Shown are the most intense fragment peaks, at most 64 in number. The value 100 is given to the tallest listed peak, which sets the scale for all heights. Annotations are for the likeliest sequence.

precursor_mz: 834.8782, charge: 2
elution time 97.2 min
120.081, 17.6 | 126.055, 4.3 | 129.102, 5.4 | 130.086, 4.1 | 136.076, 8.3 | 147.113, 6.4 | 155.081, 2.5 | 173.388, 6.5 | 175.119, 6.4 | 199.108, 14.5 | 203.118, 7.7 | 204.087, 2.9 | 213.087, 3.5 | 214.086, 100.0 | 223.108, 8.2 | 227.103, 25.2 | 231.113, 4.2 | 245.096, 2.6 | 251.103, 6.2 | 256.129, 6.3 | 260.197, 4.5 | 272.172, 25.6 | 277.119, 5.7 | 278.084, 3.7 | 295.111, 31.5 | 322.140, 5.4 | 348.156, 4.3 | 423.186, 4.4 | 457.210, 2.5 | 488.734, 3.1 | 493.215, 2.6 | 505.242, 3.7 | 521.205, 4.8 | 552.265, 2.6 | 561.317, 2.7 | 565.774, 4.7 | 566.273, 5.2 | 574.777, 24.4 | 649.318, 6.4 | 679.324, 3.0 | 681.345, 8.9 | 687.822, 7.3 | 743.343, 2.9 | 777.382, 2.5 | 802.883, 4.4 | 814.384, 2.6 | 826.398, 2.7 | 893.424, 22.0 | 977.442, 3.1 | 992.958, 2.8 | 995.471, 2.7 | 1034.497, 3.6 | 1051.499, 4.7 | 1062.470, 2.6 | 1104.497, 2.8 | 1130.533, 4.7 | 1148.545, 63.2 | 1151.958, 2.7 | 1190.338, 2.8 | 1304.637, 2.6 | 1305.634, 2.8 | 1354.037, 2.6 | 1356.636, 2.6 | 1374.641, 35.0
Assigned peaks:
147.113,y_1 +K
260.197,y_2 +L
681.345,y_5 +YEE
893.424,y_7 +PD
1051.499,y_9 +GT
1148.545,y_10 +P
574.777,y_10(2+)
1374.641,y_12 +PE
687.822,y_12(2+)
295.111,b_2 +FM[+15.9949]
521.205,b_4 +PE
129.102,y_1-H2O
130.086,y_1-NH3
977.442,y_8-NH3
488.734,y_8-H2O(2+)
1130.533,y_10-H2O
565.774,y_10-H2O(2+)
1356.636,y_12-H2O
231.113,b_2-CH4SO
457.210,b_4-CH4SO
493.215,a_4
802.883,precursor-CH4SO(2+)
155.081,PG internal
199.108,TP internal
213.087,PD internal
227.103,PE internal
245.096,M[+15.9949]P internal
256.129,PGT internal
120.081,imm(F)
136.076,imm(Y)
566.273,y_10-H2O(2+) iso1
Best hit: FM[+15.9949]PEPGTPDYEELK
Confidence in the match: very strong
Chemical formula: C75H109N15O26S; Monoisotopic mass: 1667.7389 Da; Precursor error: +1.8 ppm; Share of listed intensity explained: 58%; Backbone bonds with an ion: 7 of 13; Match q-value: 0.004; Observed mass: 1667.742 Da

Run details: Label-free metaproteomics of stool microbes from healthy volunteers and ulcerative colitis patients, run in parallel with 16S rRNA sequencing, to find proteins differing between the groups. A subset of samples was also enriched with a biotinylated fluorophosphonate probe to profile active serine hydrolases. Experimental condition: organism: human gut microbiota; material: fecal microbes (stool). Digestion enzyme: trypsin. Acquisition: HCD on Orbitrap Fusion.